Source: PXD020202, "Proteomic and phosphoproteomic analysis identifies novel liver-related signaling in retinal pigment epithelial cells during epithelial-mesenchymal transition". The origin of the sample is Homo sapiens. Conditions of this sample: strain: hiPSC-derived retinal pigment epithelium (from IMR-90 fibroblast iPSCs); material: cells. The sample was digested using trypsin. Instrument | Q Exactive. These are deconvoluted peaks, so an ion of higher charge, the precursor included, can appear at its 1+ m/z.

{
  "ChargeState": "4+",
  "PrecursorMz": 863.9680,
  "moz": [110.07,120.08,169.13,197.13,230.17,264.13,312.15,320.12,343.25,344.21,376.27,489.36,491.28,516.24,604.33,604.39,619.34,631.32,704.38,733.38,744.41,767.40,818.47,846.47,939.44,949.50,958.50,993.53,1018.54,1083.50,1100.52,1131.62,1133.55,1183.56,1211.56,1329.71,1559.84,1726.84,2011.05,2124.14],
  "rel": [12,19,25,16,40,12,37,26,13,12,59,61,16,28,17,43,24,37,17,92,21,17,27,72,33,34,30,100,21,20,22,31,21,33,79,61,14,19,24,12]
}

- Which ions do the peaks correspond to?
  376.27 [y1] | 489.36 [y2] | 604.39 [y3] | 949.50 [y6] | 1329.71 [y10] | 344.21 [b1] | 491.28 [b2] | 619.34 [b3] | 733.38 [b4] | 846.47 [b5] | 993.53 [b6] | 1559.84 [b12] | 2011.05 [b16] | 2124.14 [b17] | 818.47 [a5] | 110.07 [immonium H] | 120.08 [immonium F] | 230.17 [tag ion]

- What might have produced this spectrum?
  (+229.16)-NFQNIFPPSATLHLSNIPPSVSEEDLK(+229.16)
Conf.: 0.99
Competing matches: none in contention

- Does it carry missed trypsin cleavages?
  The peptide contains none.

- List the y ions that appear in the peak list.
  y1, y2, y3, y6 and y10.

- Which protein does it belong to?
  Polypyrimidine tract-binding protein 1 (PTBP1, P26599), residues 471 to 497.

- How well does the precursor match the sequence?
  We calculate m/z 863.9671, so the error is +1.0 ppm.